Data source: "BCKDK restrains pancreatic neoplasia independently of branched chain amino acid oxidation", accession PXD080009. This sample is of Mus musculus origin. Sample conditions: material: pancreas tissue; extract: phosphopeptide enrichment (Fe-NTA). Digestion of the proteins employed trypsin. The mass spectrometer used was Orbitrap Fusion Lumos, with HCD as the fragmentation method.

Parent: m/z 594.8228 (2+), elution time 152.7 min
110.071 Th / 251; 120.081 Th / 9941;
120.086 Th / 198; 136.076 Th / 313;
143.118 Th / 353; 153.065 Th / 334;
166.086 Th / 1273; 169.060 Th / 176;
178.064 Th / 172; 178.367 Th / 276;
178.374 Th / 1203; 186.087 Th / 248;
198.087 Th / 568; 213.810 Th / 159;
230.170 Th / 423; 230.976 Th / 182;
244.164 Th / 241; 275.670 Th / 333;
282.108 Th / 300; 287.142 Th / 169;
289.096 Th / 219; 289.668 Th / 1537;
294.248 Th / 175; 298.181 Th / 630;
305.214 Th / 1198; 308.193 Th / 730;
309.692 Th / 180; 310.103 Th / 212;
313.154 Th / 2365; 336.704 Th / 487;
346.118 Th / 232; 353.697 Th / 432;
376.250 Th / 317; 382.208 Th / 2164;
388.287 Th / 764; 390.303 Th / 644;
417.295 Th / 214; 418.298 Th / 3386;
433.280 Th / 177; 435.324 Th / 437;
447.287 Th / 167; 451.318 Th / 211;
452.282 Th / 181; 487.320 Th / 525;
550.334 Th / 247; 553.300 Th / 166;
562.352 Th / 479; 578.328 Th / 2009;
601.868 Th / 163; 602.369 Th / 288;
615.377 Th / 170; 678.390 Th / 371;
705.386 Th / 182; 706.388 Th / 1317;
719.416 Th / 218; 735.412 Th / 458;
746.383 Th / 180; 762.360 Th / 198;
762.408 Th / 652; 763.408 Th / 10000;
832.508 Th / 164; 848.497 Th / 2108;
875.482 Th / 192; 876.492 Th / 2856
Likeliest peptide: [TMTpro]-LC[Carbamidomethyl]QGLFF
Match probability: 98%
Other possibilities: none close
Theoretical neutral mass: 1187.6334 Da
Matched intensity: 68%
Bonds covered: 6 of 6
Source protein: Hypoxia up-regulated protein 1 (Hyou1, Q9JKR6)
Protein positions: 804-810
Protein's organism: Mus musculus
Termini: one end was not made by the enzyme
Annotation: {"immonium F": 120.081, "y1": 166.086, "internal QG": 186.087, "internal C[Carbamidomethyl]Q": 289.096, "tag ion": 305.214, "y2": 313.154, "internal C[Carbamidomethyl]QG": 346.118, "a1": 390.303, "b1": 418.298, "a2": 550.334, "b2": 578.328, "a3": 678.390, "b3": 706.388, "a4": 735.412, "b4-NH3": 746.383, "b4": 763.408, "a5": 848.497, "b5": 876.492}